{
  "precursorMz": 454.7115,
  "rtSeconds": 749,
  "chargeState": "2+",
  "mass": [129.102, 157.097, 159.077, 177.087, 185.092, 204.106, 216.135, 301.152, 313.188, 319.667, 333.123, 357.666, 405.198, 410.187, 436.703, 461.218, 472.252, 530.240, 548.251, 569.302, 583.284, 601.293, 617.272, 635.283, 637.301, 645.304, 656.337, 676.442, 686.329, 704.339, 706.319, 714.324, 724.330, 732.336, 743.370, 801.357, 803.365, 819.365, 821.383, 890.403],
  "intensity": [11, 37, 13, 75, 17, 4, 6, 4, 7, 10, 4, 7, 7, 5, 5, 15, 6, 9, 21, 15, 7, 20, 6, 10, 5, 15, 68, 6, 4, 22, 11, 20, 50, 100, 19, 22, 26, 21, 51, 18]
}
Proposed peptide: SPSKGSGMSA, probability 99%
PTMs: none
Molecular formula: C35H61N11O15S
Mass error: +1.7 ppm
Cleavages seen: 6 of 9
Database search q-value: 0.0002
Organism: Homo sapiens
Order taken from the database: K4-G7
Fragment matches:
| m/z | ion |
|---|---|
| 157.097 | a(2) |
| 159.077 | y(2)-H2O |
| 177.087 | y(2) |
| 185.092 | b(2) |
| 216.135 | int. SK |
| 301.152 | b(7)++ |
| 313.188 | int. PSK |
| 333.123 | int. GSGM |
| 357.666 | b(8)-H2O++ |
| 410.187 | b(9)++ |
| 583.284 | b(7)-H2O |
| 601.293 | b(7) |
| 637.301 | y(7) |
| 704.339 | a(8) |
| 706.319 | y(8)-H2O |
| 714.324 | b(8)-H2O |
| 724.330 | y(8) |
| 732.336 | b(8) |
| 801.357 | b(9)-H2O |
| 803.365 | y(9)-H2O |
| 819.365 | b(9) |
| 821.383 | y(9) |

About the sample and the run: Origin (species): Homo sapiens. Recorded for this sample: material: primary tumor tissue (large intestine); clinical group: mucinous adenocarcinoma; extract: HLA class I peptides (W6/32 immunoprecipitation). Undigested sample; no protease applied. What were the spectra measured on? Orbitrap Ascend.